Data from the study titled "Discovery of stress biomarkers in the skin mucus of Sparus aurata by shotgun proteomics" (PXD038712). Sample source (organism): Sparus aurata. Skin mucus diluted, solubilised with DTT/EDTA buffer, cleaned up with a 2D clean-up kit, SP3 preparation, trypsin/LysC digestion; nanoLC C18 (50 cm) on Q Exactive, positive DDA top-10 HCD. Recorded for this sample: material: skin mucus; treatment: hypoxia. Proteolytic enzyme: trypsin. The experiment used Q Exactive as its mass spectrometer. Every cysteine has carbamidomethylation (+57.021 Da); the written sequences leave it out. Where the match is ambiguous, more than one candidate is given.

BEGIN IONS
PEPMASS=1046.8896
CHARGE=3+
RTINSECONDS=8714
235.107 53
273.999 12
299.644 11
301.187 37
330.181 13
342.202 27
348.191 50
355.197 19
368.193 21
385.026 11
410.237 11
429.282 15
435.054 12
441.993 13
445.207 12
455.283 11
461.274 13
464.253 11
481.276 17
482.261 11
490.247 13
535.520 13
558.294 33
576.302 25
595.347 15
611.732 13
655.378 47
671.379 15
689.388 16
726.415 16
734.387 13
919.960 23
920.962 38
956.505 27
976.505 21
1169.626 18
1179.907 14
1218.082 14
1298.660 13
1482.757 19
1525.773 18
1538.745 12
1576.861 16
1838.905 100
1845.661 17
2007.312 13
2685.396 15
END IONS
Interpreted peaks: b2 at 235.107, y3 at 301.187, b3-H2O at 330.181, internal-LLD at 342.202, b3 at 348.191, y7-NH3++ at 355.197, y4 at 429.282, internal-LLDL at 455.283, b4 at 461.274, b5-H2O at 558.294, b5 at 576.302, y6 at 655.378, b6-H2O at 671.379, b6 at 689.388, y7 at 726.415, y17++ at 919.960, y9 at 956.505, y18++ at 976.505, y11 at 1169.626, y12 at 1298.660, y14 at 1525.773, y17 at 1838.905
Proposed peptide: SFLLDLLNATVIPSEVQENVTEAPEKPGK [99%]
Mods: none; Elemental formula: C140H228N34O47; Monoisotopic mass: 3137.6496 Da; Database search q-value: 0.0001; Source protein: RNA helicase (LOC115587515, A0A671TVN7); Location: 492-520; Order not shown by the fragments: S1-F2, L7-V11, P13-E15, V16-Q17, N19-V20, T21-E22, P24-E25, P27-K29